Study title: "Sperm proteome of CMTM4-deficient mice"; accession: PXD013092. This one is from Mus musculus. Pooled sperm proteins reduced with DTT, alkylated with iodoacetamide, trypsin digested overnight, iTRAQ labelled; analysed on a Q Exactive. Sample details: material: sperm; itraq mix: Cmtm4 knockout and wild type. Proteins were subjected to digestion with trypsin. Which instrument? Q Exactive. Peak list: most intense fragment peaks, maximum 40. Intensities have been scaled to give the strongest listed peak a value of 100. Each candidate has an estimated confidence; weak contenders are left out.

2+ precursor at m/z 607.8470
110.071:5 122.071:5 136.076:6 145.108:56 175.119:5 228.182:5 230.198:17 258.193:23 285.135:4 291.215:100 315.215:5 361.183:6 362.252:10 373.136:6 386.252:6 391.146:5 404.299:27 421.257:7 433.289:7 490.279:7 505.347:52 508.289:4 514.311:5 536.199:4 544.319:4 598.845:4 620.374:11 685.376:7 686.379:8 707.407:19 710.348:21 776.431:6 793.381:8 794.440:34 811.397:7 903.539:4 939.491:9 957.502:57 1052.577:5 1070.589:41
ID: (itraq4)-IYSSDTIK(itraq4)
Assignment confidence: 99%
Mods: an iTRAQ 4-plex tag on the N-terminus and an iTRAQ 4-plex tag on K8; Formula: C49[13C]6H91N11[15N]2O17; Monoisotopic mass: 1213.6798 Da; Mass error: -0.3 ppm; Cleavages seen: 7 of 7; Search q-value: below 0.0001; Protein match: Unconventional myosin-VI (Myo6, Q64331); Protein positions: 106-113; Protein's organism: Mus musculus; Neutral mass: 1213.679 Da; Residues the ladder does not order: none
Peak identities:
291.22	y(1)
957.50	y(7)
145.11	cleaved tag
505.35	y(3)
794.44	y(6)
404.30	y(2)
258.19	b(1)
710.35	b(5)
707.41	y(5)
230.20	a(1)
620.37	y(4)
939.49	y(7)-H2O
793.38	b(6)-H2O
490.28	b(3)-H2O
811.40	b(6)
421.26	b(2)
136.08	immonium Y
776.43	y(6)-H2O
391.15	internal-SSDT
508.29	b(3)
598.85	parent-H2O++